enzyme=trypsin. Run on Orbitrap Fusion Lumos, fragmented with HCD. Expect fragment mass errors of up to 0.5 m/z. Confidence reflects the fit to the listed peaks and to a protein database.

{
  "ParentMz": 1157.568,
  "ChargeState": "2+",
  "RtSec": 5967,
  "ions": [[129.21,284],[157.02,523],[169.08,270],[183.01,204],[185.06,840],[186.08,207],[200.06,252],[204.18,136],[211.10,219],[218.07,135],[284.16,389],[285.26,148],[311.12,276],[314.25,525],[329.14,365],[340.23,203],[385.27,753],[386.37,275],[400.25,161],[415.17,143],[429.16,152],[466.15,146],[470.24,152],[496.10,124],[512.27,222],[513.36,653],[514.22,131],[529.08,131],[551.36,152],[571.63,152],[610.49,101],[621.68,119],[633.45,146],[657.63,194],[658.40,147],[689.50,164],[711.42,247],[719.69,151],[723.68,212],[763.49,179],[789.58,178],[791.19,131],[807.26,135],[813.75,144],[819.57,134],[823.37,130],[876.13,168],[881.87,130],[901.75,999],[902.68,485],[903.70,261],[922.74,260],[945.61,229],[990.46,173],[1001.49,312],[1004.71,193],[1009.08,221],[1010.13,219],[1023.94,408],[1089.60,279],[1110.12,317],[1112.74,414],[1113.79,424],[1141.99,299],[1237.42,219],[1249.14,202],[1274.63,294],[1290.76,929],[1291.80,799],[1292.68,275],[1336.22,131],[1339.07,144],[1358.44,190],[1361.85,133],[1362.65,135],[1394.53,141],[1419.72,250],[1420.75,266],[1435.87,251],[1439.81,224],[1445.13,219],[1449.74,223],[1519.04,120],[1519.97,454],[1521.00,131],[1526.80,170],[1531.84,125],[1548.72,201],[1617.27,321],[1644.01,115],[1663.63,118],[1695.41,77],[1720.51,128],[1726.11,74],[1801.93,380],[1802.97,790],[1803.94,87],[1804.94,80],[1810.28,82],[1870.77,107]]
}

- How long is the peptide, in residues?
  Peptide length = 19 residues.

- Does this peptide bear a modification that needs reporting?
  Nope.

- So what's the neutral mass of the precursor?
  (m/z − 1.00728) × 2 = 2313.121 Da.

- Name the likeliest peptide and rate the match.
  1) AIEAQPWVEPGYWESWPIR (99%)

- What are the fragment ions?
  901.75 y14++, 1290.76 y10+, 185.06 b2+, 1291.80 y10+ M+1, 385.27 y3+ or b4+, 513.36 b5+, 314.25 b3+, 157.02 a2+ or y1-H2O+, 1801.93 y14+, 1420.75 y11+ M+1, 1419.72 y11+, 658.40 y5+, 514.22 b5+ M+1, 610.49 b6+

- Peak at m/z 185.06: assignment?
  That's b2+ at m/z 185.06, in other words the first 2 residues (AI), charge 1+.

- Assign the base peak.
  Peak m/z 901.75 -> y14++: the last 14 residues (PWVEPGYWESWPIR), charge 2+.